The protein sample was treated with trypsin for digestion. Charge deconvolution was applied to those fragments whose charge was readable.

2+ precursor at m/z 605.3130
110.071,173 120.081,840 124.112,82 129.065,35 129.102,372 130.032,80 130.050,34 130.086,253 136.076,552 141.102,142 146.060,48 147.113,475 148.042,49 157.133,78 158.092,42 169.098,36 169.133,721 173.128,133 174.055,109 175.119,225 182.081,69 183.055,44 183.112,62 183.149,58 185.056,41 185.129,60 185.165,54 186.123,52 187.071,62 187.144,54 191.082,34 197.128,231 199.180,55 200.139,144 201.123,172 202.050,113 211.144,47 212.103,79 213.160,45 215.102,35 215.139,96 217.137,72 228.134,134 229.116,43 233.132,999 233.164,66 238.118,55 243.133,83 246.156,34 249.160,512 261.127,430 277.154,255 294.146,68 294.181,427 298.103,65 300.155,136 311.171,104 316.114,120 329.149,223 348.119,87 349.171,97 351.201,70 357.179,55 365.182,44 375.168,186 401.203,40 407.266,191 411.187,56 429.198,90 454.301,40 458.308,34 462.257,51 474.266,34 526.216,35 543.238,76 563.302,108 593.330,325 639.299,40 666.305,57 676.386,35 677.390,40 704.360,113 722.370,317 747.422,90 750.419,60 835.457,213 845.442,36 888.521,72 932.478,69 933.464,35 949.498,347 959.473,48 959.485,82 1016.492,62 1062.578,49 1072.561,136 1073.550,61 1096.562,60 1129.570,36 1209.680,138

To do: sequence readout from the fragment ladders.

Converting the precursor at m/z 605.3130 (2+) to neutral mass gives 1208.611 Da.

y series | from C-terminus | start H2O + H+ (19.018):
y1 147.113: +128.095 = K
y2 294.181: +147.068 = F
y3 407.266: +113.085 = L/I
y(n) 593.330: +186.064 = perhaps W, or A + D, or E + G (order unknown)
y(n) 722.370: +129.040 = E
y(n) 835.457: +113.087 = L/I
y(n) 949.498: +114.041 = N
y(n) 1062.578: +113.080 = L/I
Step from the final y ion to the whole peptide (MH+): 147.04 = M(+15.99)

b ions: N-terminus first, starting mass one proton (1.007):
b2 261.127: +260.120 = perhaps L/I + M(+15.99), or P + Y (order unknown)
b3 375.168: +114.041 = N

So far the sequence reads M(ox)LNLE<186.064>LFK, with masses in place of the unread parts. L stands for leucine or isoleucine, which have the same mass.

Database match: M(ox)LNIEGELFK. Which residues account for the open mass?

186.064 = GE (calculated 186.064)
Peptide mass: 1208.611 Da (calculated).

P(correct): 99%
Annotation:
imm(F) 120.08
y1-H2O+ 129.10
y1-NH3+ 130.09
y1+ 147.11
b2-CH4SO+ 197.13
a2+ 233.13
b2+ 261.13
y2-NH3+ 277.15
y2+ 294.18
int. EGE-H2O 298.10
int. IEG 300.16
b3-CH4SO+ 311.17
int. EGE 316.11
int. NIE 357.18
b3+ 375.17
y3+ 407.27
int. IEGE 429.20
y5+ 593.33
y6-H2O+ 704.36
y6+ 722.37
y7+ 835.46
y8-NH3+ 932.48
y8+ 949.50
y9+ 1062.58